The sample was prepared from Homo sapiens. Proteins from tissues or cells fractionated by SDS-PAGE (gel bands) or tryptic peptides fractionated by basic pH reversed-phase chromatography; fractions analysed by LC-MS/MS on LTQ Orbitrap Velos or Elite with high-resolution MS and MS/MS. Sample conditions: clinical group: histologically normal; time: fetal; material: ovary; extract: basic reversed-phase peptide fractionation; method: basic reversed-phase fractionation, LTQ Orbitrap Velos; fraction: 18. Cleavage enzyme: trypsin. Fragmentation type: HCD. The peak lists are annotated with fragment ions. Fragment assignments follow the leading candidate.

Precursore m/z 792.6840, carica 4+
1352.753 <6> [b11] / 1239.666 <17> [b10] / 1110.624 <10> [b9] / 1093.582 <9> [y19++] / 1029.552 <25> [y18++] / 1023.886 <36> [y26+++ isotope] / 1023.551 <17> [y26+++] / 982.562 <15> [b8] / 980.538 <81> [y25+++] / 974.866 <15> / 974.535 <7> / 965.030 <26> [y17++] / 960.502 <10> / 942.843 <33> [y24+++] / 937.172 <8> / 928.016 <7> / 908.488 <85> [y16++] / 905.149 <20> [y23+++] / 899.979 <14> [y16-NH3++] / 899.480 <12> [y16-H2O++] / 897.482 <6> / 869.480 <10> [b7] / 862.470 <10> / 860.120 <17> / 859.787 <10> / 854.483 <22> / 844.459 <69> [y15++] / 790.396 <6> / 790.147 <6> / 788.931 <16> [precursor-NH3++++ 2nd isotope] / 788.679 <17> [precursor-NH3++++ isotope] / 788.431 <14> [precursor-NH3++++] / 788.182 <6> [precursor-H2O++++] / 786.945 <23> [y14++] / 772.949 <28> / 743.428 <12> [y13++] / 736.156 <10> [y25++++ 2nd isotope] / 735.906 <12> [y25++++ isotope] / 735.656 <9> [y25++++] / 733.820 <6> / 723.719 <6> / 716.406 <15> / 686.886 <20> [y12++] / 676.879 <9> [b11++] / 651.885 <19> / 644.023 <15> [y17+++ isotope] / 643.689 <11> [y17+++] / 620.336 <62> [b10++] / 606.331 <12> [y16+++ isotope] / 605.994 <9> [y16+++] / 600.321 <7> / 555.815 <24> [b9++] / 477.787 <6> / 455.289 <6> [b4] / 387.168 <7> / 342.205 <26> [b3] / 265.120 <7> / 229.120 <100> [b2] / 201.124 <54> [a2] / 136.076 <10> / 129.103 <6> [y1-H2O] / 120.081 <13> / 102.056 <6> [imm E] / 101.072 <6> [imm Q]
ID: VELLERELQELQDSLNAEREKVQVTAK, probability 99%
PTMs: none
Chemical formula: C135H231N39O48
Precursor mass error: +7.4 ppm
Share of listed intensity explained: 80%
Protein: Nucleoprotein TPR (TPR, P12270)
Position in protein: 1228-1254
Precursor neutral mass: 3166.707 Da